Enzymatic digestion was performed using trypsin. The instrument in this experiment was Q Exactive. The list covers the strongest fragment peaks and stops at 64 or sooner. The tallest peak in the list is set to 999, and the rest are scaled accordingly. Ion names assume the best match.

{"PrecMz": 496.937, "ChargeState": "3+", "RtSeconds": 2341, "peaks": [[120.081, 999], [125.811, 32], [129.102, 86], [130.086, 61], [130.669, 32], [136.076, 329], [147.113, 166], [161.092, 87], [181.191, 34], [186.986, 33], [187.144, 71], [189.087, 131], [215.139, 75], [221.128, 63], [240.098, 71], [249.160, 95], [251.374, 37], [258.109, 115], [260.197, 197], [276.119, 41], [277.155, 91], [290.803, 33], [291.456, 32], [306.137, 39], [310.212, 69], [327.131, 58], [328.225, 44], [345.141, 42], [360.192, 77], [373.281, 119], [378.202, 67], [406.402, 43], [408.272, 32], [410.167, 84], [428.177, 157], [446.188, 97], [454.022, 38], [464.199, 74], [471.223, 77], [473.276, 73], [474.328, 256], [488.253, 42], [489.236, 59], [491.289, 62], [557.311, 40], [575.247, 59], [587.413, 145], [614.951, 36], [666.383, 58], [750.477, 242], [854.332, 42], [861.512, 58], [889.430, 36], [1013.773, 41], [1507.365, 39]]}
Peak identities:
y1: 147.11
y2: 260.20
y3: 373.28
y3++: 187.14
y4: 474.33
y5: 587.41
y6: 750.48
b2: 189.09
b3: 276.12
b5: 464.20
y1-H2O: 129.10
y1-NH3: 130.09
y7-NH3: 861.51
b3-H2O: 258.11
b4-H2O: 345.14
b5-H2O: 446.19
a2: 161.09
int(IT): 215.14
int(YI-CO): 249.16
int(YI): 277.16
int(ITL-H2O): 310.21
int(ITL): 328.23
int(YIT-H2O): 360.19
int(YIT): 378.20
int(YITL): 491.29
immonium F: 120.08
immonium Y: 136.08
ID: TSSSTFQYITLLK [high]
Modifications: none
Elemental formula: C68H109N15O22
Cleavages seen: 9 of 12
Neutral mass: 1487.789 Da
Stretches of unproven order: T1-S2, S4-T5, F6-Q7